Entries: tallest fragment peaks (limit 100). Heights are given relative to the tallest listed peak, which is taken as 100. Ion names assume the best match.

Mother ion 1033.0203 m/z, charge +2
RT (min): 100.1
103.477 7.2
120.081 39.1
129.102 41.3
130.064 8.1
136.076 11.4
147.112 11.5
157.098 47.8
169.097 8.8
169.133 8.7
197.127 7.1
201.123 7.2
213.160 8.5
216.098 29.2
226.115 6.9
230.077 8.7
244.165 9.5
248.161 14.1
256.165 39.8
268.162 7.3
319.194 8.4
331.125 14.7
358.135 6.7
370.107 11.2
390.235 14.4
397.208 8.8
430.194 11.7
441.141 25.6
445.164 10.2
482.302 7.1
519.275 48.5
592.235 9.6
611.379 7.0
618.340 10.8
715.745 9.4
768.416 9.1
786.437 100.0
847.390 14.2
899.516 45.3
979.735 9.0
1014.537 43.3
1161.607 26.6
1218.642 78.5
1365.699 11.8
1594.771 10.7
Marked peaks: 147.112 (y(1)) | 248.161 (y(2)) | 319.194 (y(3)) | 390.235 (y(4)) | 519.275 (y(5)) | 618.340 (y(6)) | 786.437 (y(8)) | 899.516 (y(9)) | 1014.537 (y(10)) | 1161.607 (y(11)) | 1218.642 (y(12)) | 1365.699 (y(13)) | 1594.771 (y(15)) | 157.098 (b(1)) | 256.165 (b(2)) | 847.390 (b(7)) | 768.416 (y(8)-H2O) | 129.102 (a(1)) | 169.097 (internal PA) | 216.098 (internal SQ) | 230.077 (internal DN) | 268.162 (internal PAV) | 331.125 (internal SQD) | 358.135 (internal QDN) | 397.208 (internal DLPA) | 430.194 (internal VSQD) | 445.164 (internal SQDN) | 120.081 (immonium F)
Leading candidate: (carb)-LVSQDNFGFDLPAVEAATK
Posterior probability: 0.99
PTMs: carbamylation on the N-terminus
Molecular formula: C92H141N23O31
Calculated mass: 2064.0164 Da
Bonds covered: 15 of 18
Protein match: Spectrin beta chain, non-erythrocytic 1 (SPTBN1, Q01082)

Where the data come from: Taxonomy: Homo sapiens. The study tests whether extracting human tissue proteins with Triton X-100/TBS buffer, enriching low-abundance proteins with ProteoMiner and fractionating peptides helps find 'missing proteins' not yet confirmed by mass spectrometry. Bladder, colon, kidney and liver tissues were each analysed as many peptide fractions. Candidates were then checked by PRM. Experimental condition: material: liver tissue; method: LC-MS/MS, Q Exactive HF. Digestion of the proteins employed trypsin. Method used for fragmentation: HCD.